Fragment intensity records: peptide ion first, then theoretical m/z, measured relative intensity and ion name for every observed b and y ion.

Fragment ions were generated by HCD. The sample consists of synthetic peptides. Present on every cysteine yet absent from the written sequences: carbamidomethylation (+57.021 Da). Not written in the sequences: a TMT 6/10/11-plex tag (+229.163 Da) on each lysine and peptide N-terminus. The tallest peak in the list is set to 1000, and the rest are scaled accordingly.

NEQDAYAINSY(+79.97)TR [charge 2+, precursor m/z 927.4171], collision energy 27
175.119 ... 190 [y1]; 276.167 ... 60 [y2]; 344.213 ... 160 [b1]; 473.256 ... 310 [b2]; 519.196 ... 50 [y3];
601.314 ... 120 [b3]; 606.228 ... 140 [y4]; 716.341 ... 1000 [b4]; 720.271 ... 310 [y5]; 787.378 ... 200 [b5];
833.355 ... 170 [y6]; 904.392 ... 270 [y7]; 950.442 ... 310 [b6]; 1021.479 ... 230 [b7]; 1067.456 ... 120 [y8];
1134.563 ... 220 [b8]; 1138.493 ... 640 [y9]; 1248.606 ... 80 [b9]; 1253.520 ... 100 [y10]; 1381.578 ... 50 [y11];
1510.621 ... 40 [y12]; 1679.715 ... 60 [b12]

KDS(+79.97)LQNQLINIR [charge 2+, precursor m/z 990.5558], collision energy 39
175.119 ... 1000 [y1]; 288.203 ... 210 [y2]; 402.246 ... 270 [y3]; 515.330 ... 190 [y4]; 587.428 ... 370 [b1];
612.823 ... 100 [b6++]; 676.852 ... 100 [b7++]; 702.455 ... 770 [b2]; 756.473 ... 120 [y6]; 870.516 ... 110 [y7];
998.574 ... 130 [y8]; 1111.658 ... 270 [y9]

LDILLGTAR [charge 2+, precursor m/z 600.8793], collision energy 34
175.119 ... 630 [y1]; 246.156 ... 60 [y2]; 343.254 ... 310 [b1]; 347.204 ... 30 [y3]; 404.225 ... 140 [y4];
458.281 ... 1000 [b2]; 517.309 ... 120 [y5]; 571.365 ... 340 [b3]; 630.393 ... 190 [y6]; 684.449 ... 580 [b4];
743.477 ... 720 [y7]; 797.533 ... 320 [b5]; 854.555 ... 190 [b6]; 858.504 ... 340 [y8]; 955.603 ... 130 [b7];
1026.640 ... 120 [b8]

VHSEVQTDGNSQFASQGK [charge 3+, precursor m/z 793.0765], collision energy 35
233.652 ... 50 [b2++]; 277.168 ... 60 [b3++]; 329.239 ... 250 [b1]; 341.690 ... 410 [b4++]; 376.276 ... 390 [y1];
391.224 ... 200 [b5++]; 433.297 ... 880 [y2]; 455.253 ... 260 [b6++]; 466.298 ... 310 [b2]; 505.777 ... 60 [b7++];
553.330 ... 170 [b3]; 561.356 ... 350 [y3]; 563.291 ... 100 [b8++]; 591.801 ... 80 [b9++]; 648.388 ... 1000 [y4];
648.823 ... 80 [b10++]; 682.372 ... 660 [b4]; 684.341 ... 60 [y11++]; 692.339 ... 130 [b11++]; 719.425 ... 770 [y5];
781.441 ... 600 [b5]; 866.493 ... 460 [y6]; 909.499 ... 470 [b6]; 994.552 ... 80 [y7]; 1010.547 ... 80 [b7];
1081.584 ... 80 [y8]; 1125.574 ... 200 [b8]; 1182.595 ... 120 [b9]; 1296.638 ... 120 [b10]

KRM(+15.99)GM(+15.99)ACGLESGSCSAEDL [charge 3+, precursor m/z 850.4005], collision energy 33
132.102 ... 556 [y1]; 247.129 ... 1000 [y2]; 376.171 ... 167 [y3]; 447.209 ... 111 [y4]; 583.333 ... 111 [b6++];
691.859 ... 111 [b8++]; 694.271 ... 111 [y6]; 748.401 ... 444 [b9++]; 812.922 ... 1000 [b10++]; 856.438 ... 444 [b11++];
884.949 ... 611 [b12++]; 928.465 ... 778 [b13++]; 1008.480 ... 389 [b14++]; 1051.996 ... 556 [b15++]; 1087.515 ... 611 [b16++];
1152.036 ... 500 [b17++]; 1209.550 ... 222 [b18++]

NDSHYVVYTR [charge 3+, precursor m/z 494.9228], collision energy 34
175.119 ... 190 [y1]; 276.167 ... 50 [y2]; 342.169 ... 990 [b4++]; 344.213 ... 50 [b1]; 423.701 ... 410 [b5++];
439.230 ... 270 [y3]; 459.240 ... 760 [b2]; 469.248 ... 70 [y7++]; 473.235 ... 160 [b6++]; 512.764 ... 70 [y8++];
522.769 ... 40 [b7++]; 538.298 ... 790 [y4]; 546.272 ... 1000 [b3]; 604.301 ... 20 [b8++]; 637.367 ... 990 [y5];
683.331 ... 520 [b4]; 800.430 ... 700 [y6]; 846.394 ... 20 [b5]; 937.489 ... 20 [y7]

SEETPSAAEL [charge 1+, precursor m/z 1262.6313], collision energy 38
317.202 ... 230 [b1]; 446.245 ... 490 [b2]; 575.287 ... 1000 [b3]; 587.304 ... 60 [y6]; 676.335 ... 540 [b4];
773.388 ... 30 [b5]; 860.420 ... 190 [b6]; 931.457 ... 150 [b7]; 1002.494 ... 80 [b8]; 1131.537 ... 50 [b9]

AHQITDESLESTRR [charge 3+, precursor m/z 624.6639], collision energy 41
166.114 ... 30 [y2++]; 175.119 ... 730 [y1]; 219.637 ... 120 [b2++]; 260.154 ... 160 [y4++]; 283.666 ... 860 [b3++];
301.207 ... 420 [b1]; 331.220 ... 40 [y2]; 340.208 ... 120 [b4++]; 381.217 ... 50 [y6++]; 390.732 ... 80 [b5++];
424.733 ... 170 [y7++]; 438.266 ... 1000 [b2]; 448.245 ... 220 [b6++]; 489.254 ... 290 [y8++]; 512.767 ... 60 [b7++];
519.300 ... 90 [y4]; 546.768 ... 40 [y9++]; 556.283 ... 40 [b8++]; 566.325 ... 630 [b3]; 597.291 ... 60 [y10++];
648.342 ... 70 [y5]; 653.833 ... 40 [y11++]; 679.409 ... 130 [b4]; 786.392 ... 60 [y13++]; 848.458 ... 70 [y7];
849.436 ... 50 [b13++]; 895.484 ... 160 [b6]; 977.501 ... 60 [y8]; 1024.526 ... 40 [b7]; 1092.528 ... 30 [y9];
1193.576 ... 50 [y10]

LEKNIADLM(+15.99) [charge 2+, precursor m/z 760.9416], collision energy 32
166.053 ... 40 [y1]; 279.137 ... 20 [y2]; 343.254 ... 30 [b1]; 472.297 ... 90 [b2]; 528.845 ... 110 [b5++];
564.363 ... 130 [b6++]; 621.877 ... 1000 [b7++]; 678.419 ... 180 [b8++]; 943.598 ... 10 [b4]; 1242.746 ... 20 [b7]

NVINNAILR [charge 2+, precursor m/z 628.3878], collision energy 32
175.119 ... 650 [y1]; 288.203 ... 80 [y2]; 344.213 ... 340 [b1]; 401.287 ... 30 [y3]; 443.282 ... 410 [b2];
472.324 ... 70 [y4]; 556.366 ... 330 [b3]; 586.367 ... 50 [y5]; 670.409 ... 300 [b4]; 700.410 ... 300 [y6];
784.451 ... 420 [b5]; 813.494 ... 530 [y7]; 855.489 ... 1000 [b6]; 912.562 ... 440 [y8]; 968.573 ... 620 [b7];
1081.657 ... 370 [b8]

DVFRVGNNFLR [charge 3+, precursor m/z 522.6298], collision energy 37
175.119 ... 570 [y1]; 288.203 ... 50 [y2]; 345.197 ... 280 [b1]; 374.221 ... 150 [b4++]; 423.755 ... 10 [b5++];
435.271 ... 80 [y3]; 444.266 ... 450 [b2]; 452.266 ... 20 [b6++]; 488.278 ... 30 [y8++]; 509.288 ... 230 [b7++];
549.314 ... 110 [y4]; 561.812 ... 70 [y9++]; 566.309 ... 1000 [b8++]; 591.334 ... 210 [b3]; 611.346 ... 640 [y10++];
639.843 ... 450 [b9++]; 663.357 ... 110 [y5]; 696.385 ... 230 [b10++]; 720.379 ... 560 [y6]; 819.447 ... 320 [y7];
1131.611 ... 30 [b8]; 1278.679 ... 10 [b9]

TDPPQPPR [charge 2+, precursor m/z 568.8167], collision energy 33
175.119 ... 10 [y1]; 331.218 ... 30 [b1]; 369.224 ... 30 [y3]; 446.245 ... 1000 [b2]; 543.298 ... 10 [b3];
691.389 ... 930 [y6]; 768.409 ... 60 [b5]

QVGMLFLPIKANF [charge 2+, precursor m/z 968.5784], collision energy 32
358.229 ... 780 [b1]; 457.297 ... 470 [b2]; 514.319 ... 230 [b3]; 645.359 ... 400 [b4]; 708.424 ... 250 [y4];
758.443 ... 440 [b5]; 793.499 ... 500 [b10++]; 821.508 ... 30 [y5]; 829.017 ... 350 [b11++]; 886.039 ... 300 [b12++];
905.512 ... 490 [b6]; 918.561 ... 1000 [y6]; 1018.596 ... 490 [b7]; 1031.645 ... 210 [y7]; 1178.714 ... 190 [y8];
1228.733 ... 60 [b9]; 1291.798 ... 100 [y9]; 1422.838 ... 40 [y10]; 1479.859 ... 140 [y11]; 1578.928 ... 80 [y12]

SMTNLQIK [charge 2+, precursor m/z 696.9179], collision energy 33
317.202 ... 420 [b1]; 376.276 ... 1000 [y1]; 448.243 ... 300 [b2]; 489.360 ... 470 [y2]; 549.290 ... 230 [b3];
617.418 ... 440 [y3]; 663.333 ... 440 [b4]; 730.502 ... 200 [y4]; 776.417 ... 390 [b5]; 844.545 ... 220 [y5];
904.476 ... 590 [b6]; 945.593 ... 250 [y6]; 1017.560 ... 320 [b7]; 1076.634 ... 180 [y7]